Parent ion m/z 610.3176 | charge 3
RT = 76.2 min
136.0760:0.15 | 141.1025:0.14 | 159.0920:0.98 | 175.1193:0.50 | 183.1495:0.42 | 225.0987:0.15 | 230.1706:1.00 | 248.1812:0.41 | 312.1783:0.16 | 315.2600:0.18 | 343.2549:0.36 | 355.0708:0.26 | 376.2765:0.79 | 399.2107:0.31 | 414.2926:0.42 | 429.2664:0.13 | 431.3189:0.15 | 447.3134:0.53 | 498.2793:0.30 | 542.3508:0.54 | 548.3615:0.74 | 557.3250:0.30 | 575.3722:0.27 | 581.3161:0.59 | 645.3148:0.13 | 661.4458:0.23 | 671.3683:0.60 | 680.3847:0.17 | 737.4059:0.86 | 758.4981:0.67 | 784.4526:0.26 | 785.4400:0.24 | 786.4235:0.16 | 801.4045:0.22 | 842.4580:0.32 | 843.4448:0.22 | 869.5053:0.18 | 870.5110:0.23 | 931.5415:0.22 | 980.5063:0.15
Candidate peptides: {"[TMT6plex]-LAQENGWGVM[Oxidation]VSHR": "99%"}
Modifications: a TMT 6/10/11-plex tag on the N-terminus and oxidation on M10
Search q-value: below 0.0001
Protein: Gamma-enolase (Eno2, P17183)
Protein positions: 359-372
Protein's organism: Mus musculus
Neutral mass: 1827.931 Da
Explained peaks: W immonium = 159.0920 | y1 = 175.1193 | intact tag = 230.1706 | y2 = 312.1783 | a1 = 315.2600 | b1 = 343.2549 | y3 = 399.2107 | b2 = 414.2926 | y4 = 498.2793 | b3 = 542.3508 | y5-CH4SO = 581.3161 | y5 = 645.3148 | y6-CH4SO = 680.3847 | y7-CH4SO = 737.4059 | b5 = 785.4400 | y7 = 801.4045 | b6 = 842.4580 | y9-CH4SO = 980.5063

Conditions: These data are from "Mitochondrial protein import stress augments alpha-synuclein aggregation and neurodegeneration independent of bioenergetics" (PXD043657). Sample from Mus musculus. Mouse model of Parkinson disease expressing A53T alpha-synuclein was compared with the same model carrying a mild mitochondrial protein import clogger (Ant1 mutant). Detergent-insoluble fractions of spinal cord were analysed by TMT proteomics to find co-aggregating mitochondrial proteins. Conditions of this sample: material: spinal cord, Triton X-100 insoluble fraction; extract: 0.5% Triton X-100 insoluble fraction. The proteins had been digested by trypsin. Source instrument: Orbitrap Fusion Lumos.